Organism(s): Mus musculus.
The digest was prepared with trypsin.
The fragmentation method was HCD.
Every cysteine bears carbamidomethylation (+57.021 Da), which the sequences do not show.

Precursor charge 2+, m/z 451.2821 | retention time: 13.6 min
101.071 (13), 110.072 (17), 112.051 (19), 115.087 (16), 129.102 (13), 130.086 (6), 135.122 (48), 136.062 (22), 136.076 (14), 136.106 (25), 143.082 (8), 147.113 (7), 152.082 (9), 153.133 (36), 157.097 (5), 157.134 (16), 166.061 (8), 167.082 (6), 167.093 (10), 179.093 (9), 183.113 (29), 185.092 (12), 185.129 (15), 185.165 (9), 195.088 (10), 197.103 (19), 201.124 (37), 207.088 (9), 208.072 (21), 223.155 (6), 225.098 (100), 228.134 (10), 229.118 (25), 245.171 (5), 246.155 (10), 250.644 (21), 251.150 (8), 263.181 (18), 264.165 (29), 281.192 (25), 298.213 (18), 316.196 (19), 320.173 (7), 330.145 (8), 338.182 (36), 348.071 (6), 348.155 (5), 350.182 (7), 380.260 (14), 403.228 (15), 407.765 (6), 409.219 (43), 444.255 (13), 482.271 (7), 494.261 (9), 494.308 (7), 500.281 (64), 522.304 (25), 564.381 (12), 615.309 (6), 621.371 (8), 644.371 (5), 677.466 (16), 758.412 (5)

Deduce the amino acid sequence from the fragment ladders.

The uncharged mass of the precursor at m/z 451.2821 (2+) is 900.550 Da.

Series: y; read from: C-terminus; start: water plus a proton (19.018):
y1 153.133: +134.115 = K(+6.02)
y2 281.192: +128.059 = Q
y3 380.260: +99.068 = V
y5 564.381: +184.121 = a gap consistent with A + L/I
y6 677.466: +113.085 = L/I
MH+ minus the last y ion: 224.09 = a gap consistent with H + S

b series read N-terminus first; origin at a proton (1.007):
b2 225.098: +224.091 = a gap consistent with H + S
b3 338.182: +113.084 = L/I
b4 409.219: +71.037 = A
b5 522.304: +113.085 = L/I
b6 621.371: +99.067 = V
(MH+ - H2O) less the final b ion: 262.18 = a gap (residues unknown)

Putting the steps together: [224.091]LALVQK(+6). This is not a full sequence. Any L could be I.

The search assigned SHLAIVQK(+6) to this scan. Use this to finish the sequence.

Gap 224.091 -> SH (224.091)
Its calculated mass is 900.549 Da, and the precursor gives 900.550.

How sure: 99%
Annotation: 153.133 [y1], 281.192 [y2], 380.260 [y3], 564.381 [y5], 677.466 [y6], 407.765 [y7++], 225.098 [b2], 338.182 [b3], 409.219 [b4], 522.304 [b5], 621.371 [b6], 135.122 [y1-H2O], 136.106 [y1-NH3], 263.181 [y2-H2O], 264.165 [y2-NH3], 207.088 [b2-H2O], 320.173 [b3-H2O], 197.103 [a2], 494.308 [a5], 298.213 [internal LAI], 101.071 [Imm-Q], 110.072 [Imm-H]